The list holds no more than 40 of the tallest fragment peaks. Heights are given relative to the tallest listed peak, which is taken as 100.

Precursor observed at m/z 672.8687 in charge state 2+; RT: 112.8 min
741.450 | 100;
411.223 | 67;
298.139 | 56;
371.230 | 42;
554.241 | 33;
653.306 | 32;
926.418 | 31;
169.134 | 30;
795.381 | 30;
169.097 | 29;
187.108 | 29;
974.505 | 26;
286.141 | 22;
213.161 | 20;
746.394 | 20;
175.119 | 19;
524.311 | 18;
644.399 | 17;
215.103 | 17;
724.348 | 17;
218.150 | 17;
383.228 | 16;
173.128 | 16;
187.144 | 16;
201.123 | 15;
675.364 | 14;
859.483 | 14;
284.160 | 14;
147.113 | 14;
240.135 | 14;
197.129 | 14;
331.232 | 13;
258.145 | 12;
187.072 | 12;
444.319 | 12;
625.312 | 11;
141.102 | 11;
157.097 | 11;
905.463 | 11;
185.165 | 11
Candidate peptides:
  GVTLDLAQMIQR - confident
Modified residues: none
Chemical formula: C57H101N17O18S
Theoretical neutral mass: 1343.7231 Da
Error: -0.2 ppm
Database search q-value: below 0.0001
Protein: Dihydrolipoyl dehydrogenase (lpdA2, Q1LFJ3)
Observed mass: 1343.723 Da
Order taken from the database: G1-V2, Q8-Q11
Annotated peaks: 157.097 (b2), 175.119 (y1), 240.135 (b3-H2O), 258.145 (b3), 371.230 (b4), 675.364 (y5), 746.394 (y6), 859.483 (y7), 974.505 (y8)
Looks chimeric with: DVAMHVAAMKPVSLSADQVPAELIAK, charge 4, m/z 673.61; its peaks: 147.113 (y1), 215.103 (b2), 218.150 (y2), 286.141 (b3), 331.232 (y3), 444.319 (y4), 554.241 (b5), 644.399 (y6), 653.306 (b6), 724.348 (b7), 741.450 (y7), 795.381 (b8), 926.418 (b9)

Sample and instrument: The sample is from Cupriavidus metallidurans CH34. Conditions of this sample: medium: Tris-buffered mineral salt medium with sodium gluconate. Peptides were produced with trypsin as the protease. Note that the data were acquired on Orbitrap Exploris 480 with HCD fragmentation.